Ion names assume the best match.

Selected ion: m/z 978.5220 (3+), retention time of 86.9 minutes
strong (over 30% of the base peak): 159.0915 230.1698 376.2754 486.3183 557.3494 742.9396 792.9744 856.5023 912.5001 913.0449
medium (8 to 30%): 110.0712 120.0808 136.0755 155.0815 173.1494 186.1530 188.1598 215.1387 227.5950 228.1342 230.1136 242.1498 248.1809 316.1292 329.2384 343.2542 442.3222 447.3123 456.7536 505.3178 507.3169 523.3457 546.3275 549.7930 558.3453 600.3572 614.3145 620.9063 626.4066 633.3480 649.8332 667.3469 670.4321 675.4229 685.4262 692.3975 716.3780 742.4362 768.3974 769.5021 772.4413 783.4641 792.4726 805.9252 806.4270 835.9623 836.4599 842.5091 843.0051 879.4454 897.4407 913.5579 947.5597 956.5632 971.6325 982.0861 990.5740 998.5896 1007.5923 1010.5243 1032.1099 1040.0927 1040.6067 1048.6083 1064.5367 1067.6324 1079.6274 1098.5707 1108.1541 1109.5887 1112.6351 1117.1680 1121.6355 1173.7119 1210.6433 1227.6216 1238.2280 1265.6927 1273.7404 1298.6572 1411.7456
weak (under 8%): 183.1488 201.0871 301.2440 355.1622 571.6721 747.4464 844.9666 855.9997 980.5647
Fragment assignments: 376.28 y1, 507.32 y2, 667.35 y3, 768.40 y4, 897.44 y5, 1010.52 y6, 1109.59 y7, 1210.64 y8, 343.25 b1, 558.35 b3, 783.46 b5, 912.50 b6, 1098.57 b7, 1227.62 b8, 1298.66 b9, 1411.75 b10, 844.97 y13-H2O^2+, 159.09 W immonium, 230.17 cleaved tag
Putative IDs:
* [+229.1629]-IQSPQEWEAIQALTVLETC[+57.0215]MK[+229.1629] (99%)
Mods: a TMT 6/10/11-plex tag on the N-terminus, carbamidomethylation on C19 and a TMT 6/10/11-plex tag on K21
Monoisotopic mass: 2932.5444 Da
Protein match: ADP-ribosylation factor-binding protein GGA1 (Gga1, Q8R0H9)
Residues: 55-75
Taxon: Mus musculus

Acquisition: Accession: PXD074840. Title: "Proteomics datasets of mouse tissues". Organism(s): Mus musculus. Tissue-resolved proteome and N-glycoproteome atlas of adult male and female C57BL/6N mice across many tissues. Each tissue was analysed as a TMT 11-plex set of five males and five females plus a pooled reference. Conditions of this sample: strain: C57BL/6N; sex: male and female mixed in TMT set. Digestion protease: trypsin. Which instrument and fragmentation? Orbitrap Exploris 240 and HCD.